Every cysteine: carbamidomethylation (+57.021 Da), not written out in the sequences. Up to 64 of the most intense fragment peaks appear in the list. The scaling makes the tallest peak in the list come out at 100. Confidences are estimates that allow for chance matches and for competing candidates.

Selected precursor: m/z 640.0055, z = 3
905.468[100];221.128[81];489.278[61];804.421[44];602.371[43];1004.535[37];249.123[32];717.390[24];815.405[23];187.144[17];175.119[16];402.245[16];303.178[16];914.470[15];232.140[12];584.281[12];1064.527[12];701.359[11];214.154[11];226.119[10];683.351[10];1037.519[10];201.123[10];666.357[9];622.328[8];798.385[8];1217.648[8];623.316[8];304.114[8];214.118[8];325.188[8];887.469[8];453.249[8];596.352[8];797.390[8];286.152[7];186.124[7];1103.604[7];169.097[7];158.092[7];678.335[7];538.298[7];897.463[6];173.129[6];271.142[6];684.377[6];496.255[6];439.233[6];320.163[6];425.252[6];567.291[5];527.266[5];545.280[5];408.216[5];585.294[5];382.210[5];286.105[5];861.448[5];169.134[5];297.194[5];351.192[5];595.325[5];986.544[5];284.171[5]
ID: TFAGPAGVNVVTSDISVAGR (near certain, 99%)
Molecular formula: C83H136N24O28 | Precursor mass error: -0.5 ppm | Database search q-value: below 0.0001 | Source protein: Isocitrate dehydrogenase [NADP] (icdA, Q1LGX5) | Taxon: Cupriavidus metallidurans
Annotation: y1-NH3+ at 158.09 | internal PA at 169.10 | internal VT-CO at 173.13 | y1+ at 175.12 | internal VN-CO at 186.12 | internal VT at 201.12 | internal VN at 214.12 | a2+ at 221.13 | internal AGP at 226.12 | y2+ at 232.14 | b2+ at 249.12 | internal GVN at 271.14 | internal TSD-H2O at 286.11 | y3-NH3+ at 286.15 | y3+ at 303.18 | internal TSD at 304.11 | b3+ at 320.16 | internal PAGV at 325.19 | y4+ at 402.25 | internal PAGVN at 439.23 | y5+ at 489.28 | b6-H2O+ at 527.27 | internal PAGVNV at 538.30 | b7-H2O+ at 584.28 | b8-H2O+ at 683.35 | b8+ at 701.36 | y7+ at 717.39 | b9-H2O+ at 797.39 | b9-NH3+ at 798.39 | y8+ at 804.42 | b9+ at 815.41 | y9+ at 905.47 | b10+ at 914.47 | y10+ at 1004.54 | y11+ at 1103.60 | y12+ at 1217.65

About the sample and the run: Source species: Cupriavidus metallidurans CH34. Conditions of this sample: medium: Tris-buffered mineral salt medium with sodium gluconate. Proteolysis was carried out with trypsin. Spectra were acquired by HCD fragmentation; the instrument was Orbitrap Exploris 480.